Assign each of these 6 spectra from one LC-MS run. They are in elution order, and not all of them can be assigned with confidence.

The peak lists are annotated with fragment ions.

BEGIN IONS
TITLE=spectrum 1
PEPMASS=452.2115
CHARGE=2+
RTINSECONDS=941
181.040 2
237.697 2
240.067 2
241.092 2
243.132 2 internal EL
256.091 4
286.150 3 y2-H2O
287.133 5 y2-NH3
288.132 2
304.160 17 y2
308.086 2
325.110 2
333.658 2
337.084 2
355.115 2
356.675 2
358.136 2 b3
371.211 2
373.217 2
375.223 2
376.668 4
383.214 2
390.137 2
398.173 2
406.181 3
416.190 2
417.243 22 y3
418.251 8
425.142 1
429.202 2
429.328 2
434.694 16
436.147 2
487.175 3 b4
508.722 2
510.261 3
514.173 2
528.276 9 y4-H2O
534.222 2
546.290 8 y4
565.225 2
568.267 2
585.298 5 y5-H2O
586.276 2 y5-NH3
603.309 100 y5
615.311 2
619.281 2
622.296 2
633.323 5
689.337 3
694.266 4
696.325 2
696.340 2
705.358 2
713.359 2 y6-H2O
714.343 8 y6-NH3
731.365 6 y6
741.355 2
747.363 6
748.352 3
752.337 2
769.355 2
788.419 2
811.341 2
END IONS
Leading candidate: [Carbamidomethyl]-DQGELER (confidence 90%)

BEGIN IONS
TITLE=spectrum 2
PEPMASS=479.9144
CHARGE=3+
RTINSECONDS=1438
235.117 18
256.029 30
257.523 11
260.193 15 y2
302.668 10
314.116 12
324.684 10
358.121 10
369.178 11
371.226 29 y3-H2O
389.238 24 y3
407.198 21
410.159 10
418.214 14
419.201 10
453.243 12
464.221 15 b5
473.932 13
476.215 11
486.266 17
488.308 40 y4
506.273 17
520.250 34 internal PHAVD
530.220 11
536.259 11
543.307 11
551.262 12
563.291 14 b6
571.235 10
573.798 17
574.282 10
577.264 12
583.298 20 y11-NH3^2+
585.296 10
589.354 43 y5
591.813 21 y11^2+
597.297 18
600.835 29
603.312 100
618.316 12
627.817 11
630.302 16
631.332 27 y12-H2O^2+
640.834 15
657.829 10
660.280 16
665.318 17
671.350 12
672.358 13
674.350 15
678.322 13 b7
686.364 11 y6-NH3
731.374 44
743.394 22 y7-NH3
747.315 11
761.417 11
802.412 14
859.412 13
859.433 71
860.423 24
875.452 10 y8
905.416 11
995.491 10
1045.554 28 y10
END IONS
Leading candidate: ASPHAVDGNTVELK (confidence 99%)

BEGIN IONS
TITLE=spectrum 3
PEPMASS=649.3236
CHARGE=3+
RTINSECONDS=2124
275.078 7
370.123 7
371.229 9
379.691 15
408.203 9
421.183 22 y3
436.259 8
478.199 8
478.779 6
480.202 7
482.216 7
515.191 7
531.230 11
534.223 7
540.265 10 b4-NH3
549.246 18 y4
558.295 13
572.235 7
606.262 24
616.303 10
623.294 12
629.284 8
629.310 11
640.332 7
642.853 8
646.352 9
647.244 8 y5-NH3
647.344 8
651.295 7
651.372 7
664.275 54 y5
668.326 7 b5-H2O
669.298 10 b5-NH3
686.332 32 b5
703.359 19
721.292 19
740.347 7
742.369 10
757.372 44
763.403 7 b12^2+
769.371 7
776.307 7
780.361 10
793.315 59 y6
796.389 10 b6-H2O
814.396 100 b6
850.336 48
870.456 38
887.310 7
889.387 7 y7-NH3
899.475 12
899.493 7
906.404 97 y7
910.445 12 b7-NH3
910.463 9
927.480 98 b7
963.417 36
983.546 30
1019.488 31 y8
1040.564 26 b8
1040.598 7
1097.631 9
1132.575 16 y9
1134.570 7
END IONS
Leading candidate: [Carbamidomethyl]-KLEEEQIILEDQNC[Carbamidomethyl]K (confidence 40%); KLEE[Carbamidomethyl]EQIILEDQNC[Carbamidomethyl]K (confidence 20%); KLEEE[Carbamidomethyl]QIILEDQNC[Carbamidomethyl]K (confidence 5%)

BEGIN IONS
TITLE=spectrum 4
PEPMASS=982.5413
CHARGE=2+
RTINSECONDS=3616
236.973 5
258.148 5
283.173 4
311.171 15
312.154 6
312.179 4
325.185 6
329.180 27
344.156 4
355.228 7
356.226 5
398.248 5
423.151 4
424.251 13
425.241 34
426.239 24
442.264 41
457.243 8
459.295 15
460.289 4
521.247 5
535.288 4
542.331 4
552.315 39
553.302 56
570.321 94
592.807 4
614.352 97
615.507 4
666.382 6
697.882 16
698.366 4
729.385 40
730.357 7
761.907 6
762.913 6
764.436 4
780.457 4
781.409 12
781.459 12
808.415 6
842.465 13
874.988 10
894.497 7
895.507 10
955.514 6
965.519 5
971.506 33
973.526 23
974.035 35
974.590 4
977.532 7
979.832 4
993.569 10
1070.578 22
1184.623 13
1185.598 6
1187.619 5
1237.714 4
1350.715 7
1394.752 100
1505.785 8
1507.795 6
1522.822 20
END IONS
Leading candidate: unassigned

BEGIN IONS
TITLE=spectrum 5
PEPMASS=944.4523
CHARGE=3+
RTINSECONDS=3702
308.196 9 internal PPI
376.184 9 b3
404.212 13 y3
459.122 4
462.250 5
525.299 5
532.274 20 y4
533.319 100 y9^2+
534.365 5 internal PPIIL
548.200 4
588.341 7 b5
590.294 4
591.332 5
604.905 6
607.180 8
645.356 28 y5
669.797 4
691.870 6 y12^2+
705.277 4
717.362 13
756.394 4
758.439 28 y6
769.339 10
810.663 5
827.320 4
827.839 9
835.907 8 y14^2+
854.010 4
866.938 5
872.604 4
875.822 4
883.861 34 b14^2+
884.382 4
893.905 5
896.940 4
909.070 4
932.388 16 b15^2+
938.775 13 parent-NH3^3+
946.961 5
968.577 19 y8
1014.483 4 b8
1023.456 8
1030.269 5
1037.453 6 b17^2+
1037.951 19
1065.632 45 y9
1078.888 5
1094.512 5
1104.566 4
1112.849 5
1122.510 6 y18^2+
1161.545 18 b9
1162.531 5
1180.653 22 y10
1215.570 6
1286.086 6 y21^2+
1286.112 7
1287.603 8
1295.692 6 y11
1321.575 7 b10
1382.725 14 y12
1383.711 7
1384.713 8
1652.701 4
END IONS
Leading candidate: LFDLVC[Carbamidomethyl]HEFC[Carbamidomethyl]QSDDPPIILQEQK (confidence 99%)

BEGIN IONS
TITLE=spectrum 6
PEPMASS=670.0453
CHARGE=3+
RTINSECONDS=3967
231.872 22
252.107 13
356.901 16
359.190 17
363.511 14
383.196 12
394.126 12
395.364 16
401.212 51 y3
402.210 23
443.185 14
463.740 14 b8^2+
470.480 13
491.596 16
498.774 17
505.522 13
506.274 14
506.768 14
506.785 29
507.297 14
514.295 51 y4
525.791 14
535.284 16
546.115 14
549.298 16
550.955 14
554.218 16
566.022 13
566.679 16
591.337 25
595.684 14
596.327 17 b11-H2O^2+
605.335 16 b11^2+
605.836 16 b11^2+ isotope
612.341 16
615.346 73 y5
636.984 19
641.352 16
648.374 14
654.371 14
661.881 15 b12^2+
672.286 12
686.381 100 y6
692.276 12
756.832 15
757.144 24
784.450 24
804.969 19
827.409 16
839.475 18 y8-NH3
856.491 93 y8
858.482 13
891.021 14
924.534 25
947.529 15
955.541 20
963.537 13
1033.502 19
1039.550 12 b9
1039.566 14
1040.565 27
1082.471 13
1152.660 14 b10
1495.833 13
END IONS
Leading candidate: VEGLYLHNLLGLATLPER (confidence 90%)

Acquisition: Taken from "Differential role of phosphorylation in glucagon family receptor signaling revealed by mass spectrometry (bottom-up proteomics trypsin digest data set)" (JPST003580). The biological material was derived from Homo sapiens. The sample: strain: FreeStyle 293-F; material: cells; treatment: glucagon (1-29); dose: 1 µM; time: 10 min. Protease used: trypsin.